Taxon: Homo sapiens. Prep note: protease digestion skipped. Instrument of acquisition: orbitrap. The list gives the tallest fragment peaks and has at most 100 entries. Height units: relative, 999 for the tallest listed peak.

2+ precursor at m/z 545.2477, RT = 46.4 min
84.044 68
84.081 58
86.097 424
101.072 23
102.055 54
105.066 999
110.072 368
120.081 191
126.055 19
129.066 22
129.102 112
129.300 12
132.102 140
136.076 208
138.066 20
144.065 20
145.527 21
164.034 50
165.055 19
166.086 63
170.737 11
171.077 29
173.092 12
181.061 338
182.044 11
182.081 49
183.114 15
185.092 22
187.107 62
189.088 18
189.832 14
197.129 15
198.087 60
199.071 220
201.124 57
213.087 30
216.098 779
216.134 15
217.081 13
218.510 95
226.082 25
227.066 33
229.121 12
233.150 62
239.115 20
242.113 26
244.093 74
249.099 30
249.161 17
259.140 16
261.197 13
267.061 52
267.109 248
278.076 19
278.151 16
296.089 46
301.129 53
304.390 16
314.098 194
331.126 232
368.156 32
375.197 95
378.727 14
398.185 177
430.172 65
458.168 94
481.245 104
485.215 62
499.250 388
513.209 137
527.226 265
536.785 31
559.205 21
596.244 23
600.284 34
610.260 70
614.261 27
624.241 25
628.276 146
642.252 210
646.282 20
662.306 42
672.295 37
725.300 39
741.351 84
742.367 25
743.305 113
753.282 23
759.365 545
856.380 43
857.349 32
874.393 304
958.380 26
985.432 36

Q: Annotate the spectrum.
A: b2 (216.10), y6 (759.37), Imm-L/I (86.10), y4 (499.25), Imm-H (110.07), y7 (874.39), int(PYHE) (527.23), int(HE) (267.11), b3 (331.13), b2-NH3 (199.07), Imm-Y (136.08), b3-NH3 (314.10), int(PYH) (398.19), int(PYHET) (628.28), y1 (132.10), int(DPYH) (513.21), y4-H2O (481.25), y6-H2O (741.35), int(QD) (244.09), Imm-E-H2O (84.04), int(YHE) (430.17), y2 (233.15), b2-H2O (198.09), Imm-E (102.06), int(YH) (301.13), y7-H2O (856.38), y5 (662.31), y8-NH3 (985.43), b7 (857.35), int(HET) (368.16), int(HE-H2O) (249.10), int(DP) (213.09), b8 (958.38), Imm-Q (101.07), int(DP-CO) (185.09), int(HE-CO) (239.12)

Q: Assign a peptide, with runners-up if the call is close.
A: SQDPYHETL - 99%

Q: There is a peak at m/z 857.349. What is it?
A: The peak at m/z 857.349 belongs to b7, i.e. the first 7 residues (SQDPYHE), charge 1+.

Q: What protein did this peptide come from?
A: Laminin subunit beta-1 (LAMB1, P07942), residues 81 to 89.

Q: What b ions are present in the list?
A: b2, b3, b7 and b8.

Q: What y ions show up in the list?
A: y1, y2, y4, y5, y6 and y7.